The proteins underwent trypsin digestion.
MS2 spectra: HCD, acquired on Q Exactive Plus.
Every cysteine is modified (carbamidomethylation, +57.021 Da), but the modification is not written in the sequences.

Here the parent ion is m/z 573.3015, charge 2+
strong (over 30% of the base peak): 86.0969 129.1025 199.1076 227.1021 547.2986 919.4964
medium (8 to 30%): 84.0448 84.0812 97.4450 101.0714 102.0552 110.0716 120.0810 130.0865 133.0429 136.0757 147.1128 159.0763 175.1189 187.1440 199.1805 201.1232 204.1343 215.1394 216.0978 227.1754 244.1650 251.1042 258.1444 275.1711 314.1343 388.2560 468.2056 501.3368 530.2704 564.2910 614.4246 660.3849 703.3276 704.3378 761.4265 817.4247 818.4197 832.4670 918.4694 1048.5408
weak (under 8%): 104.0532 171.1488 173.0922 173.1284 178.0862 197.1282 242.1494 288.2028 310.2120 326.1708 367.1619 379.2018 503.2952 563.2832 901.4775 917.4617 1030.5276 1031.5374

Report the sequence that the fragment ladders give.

For precursor m/z 573.3015 and charge 2+: neutral mass 1144.588 Da.

The y series is read from the C-terminus and starts from water plus a proton (19.018):
y1 175.1189: +156.1011 = R
y? 547.2986: +372.1797 = an unresolved gap
y? 660.3849: +113.0863 = L/I
y? 761.4265: +101.0416 = T
y? 832.4670: +71.0405 = A
y? 919.4964: +87.0294 = S
y? 1048.5408: +129.0444 = E
What remains between the final y ion and the whole peptide (MH+)? 97.05 = P

We read the b series from the N-terminus, starting from a proton (1.007):
b2 227.1021: +226.0948 = a mass that would fit E + P
b3 314.1343: +87.0322 = S

The steps fix PESATL[372.1797 Da]R, where a mass stands for residues that they leave open. L = Leu or Ile.

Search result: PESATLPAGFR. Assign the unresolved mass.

The gap of 372.1797 is PAGF, calculated 372.180.
Peptide mass: 1144.588 Da (calculated).

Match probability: 99%
Fragment annotation: {"175.1189": "y1", "547.2986": "y5", "660.3849": "y6", "761.4265": "y7", "832.4670": "y8", "919.4964": "y9", "1048.5408": "y10", "227.1021": "b2", "314.1343": "b3", "530.2704": "y5-NH3", "1030.5276": "y10-H2O", "367.1619": "b4-H2O", "468.2056": "b5-H2O", "199.1076": "a2", "564.2910": "parent-H2O++", "159.0763": "internal SA", "173.0922": "internal AT", "187.1440": "internal TL-CO", "197.1282": "internal TL-H2O", "215.1394": "internal TL", "84.0448": "immonium E-H2O", "86.0969": "immonium L/I", "102.0552": "immonium E", "120.0810": "immonium F", "1031.5374": "y10-H2O isotope"}